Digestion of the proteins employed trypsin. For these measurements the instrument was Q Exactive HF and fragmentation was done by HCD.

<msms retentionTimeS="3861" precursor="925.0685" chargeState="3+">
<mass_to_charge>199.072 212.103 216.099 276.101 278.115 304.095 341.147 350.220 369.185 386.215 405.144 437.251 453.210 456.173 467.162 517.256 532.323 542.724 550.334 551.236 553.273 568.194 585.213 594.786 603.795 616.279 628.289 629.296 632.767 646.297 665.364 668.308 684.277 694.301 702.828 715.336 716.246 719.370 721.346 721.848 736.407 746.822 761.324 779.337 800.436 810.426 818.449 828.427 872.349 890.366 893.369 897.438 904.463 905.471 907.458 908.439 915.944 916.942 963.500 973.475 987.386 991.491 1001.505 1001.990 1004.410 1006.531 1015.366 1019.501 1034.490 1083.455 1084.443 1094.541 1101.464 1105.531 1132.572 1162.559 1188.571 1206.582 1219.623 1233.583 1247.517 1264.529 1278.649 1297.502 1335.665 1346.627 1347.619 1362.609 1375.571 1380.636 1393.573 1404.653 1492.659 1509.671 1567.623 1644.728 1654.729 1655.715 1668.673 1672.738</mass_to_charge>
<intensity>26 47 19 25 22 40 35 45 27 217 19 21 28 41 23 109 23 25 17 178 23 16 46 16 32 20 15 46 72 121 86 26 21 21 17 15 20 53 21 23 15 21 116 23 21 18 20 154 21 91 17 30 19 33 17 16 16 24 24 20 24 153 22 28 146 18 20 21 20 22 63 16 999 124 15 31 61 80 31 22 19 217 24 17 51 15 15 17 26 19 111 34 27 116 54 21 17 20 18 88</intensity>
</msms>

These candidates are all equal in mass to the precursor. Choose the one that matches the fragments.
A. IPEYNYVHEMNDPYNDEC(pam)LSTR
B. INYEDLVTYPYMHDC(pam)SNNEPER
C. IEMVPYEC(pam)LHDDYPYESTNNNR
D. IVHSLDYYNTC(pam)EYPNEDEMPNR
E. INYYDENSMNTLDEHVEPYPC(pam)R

Choice D, IVHSLDYYNTC(pam)EYPNEDEMPNR. b and y ions that find a matching peak: 0 for A, 0 for B, 1 for C, 26 for D and 0 for E.

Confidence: 0.90
Matched peaks: 212.103 = internal PN, 216.099 = internal NT, 276.101 = internal TC(pam), 278.115 = internal YN, 304.095 = internal C(pam)E, 341.147 = internal PNE, 350.220 = b(3)+, 369.185 = y(3)-NH3+, 386.215 = y(3)+, 405.144 = internal TC(pam)E, 437.251 = b(4)+, 453.210 = internal HSLD, 456.173 = internal PNED, 467.162 = internal C(pam)EY, 517.256 = y(4)+, 532.323 = b(5)-H2O+, 542.724 = y(9)-NH3++, 550.334 = b(5)+, 551.236 = y(9)++, 553.273 = b(9)++, 585.213 = internal PNEDE, 594.786 = b(10)-H2O++, 603.795 = b(10)++, 628.289 = y(5)-H2O+, 632.767 = y(10)++, 646.297 = y(5)+, 665.364 = b(6)+, 746.822 = b(12)-NH3++, 761.324 = y(6)+, 800.436 = a(7)+, 828.427 = b(7)+, 890.366 = y(7)+, 963.500 = a(8)+, 973.475 = b(8)-H2O+, 987.386 = y(8)-NH3+, 991.491 = b(8)+, 1004.410 = y(8)+, 1083.455 = y(9)-H2O+, 1084.443 = y(9)-NH3+, 1101.464 = y(9)+, 1105.531 = b(9)+, 1188.571 = b(10)-H2O+, 1206.582 = b(10)+, 1264.529 = y(10)+, 1362.609 = b(11)-H2O+, 1375.571 = y(11)-H2O+, 1380.636 = b(11)+, 1393.573 = y(11)+, 1492.659 = b(12)-NH3+, 1509.671 = b(12)+, 1567.623 = y(12)+, 1654.729 = b(13)-H2O+, 1655.715 = b(13)-NH3+, 1668.673 = y(13)+, 1672.738 = b(13)+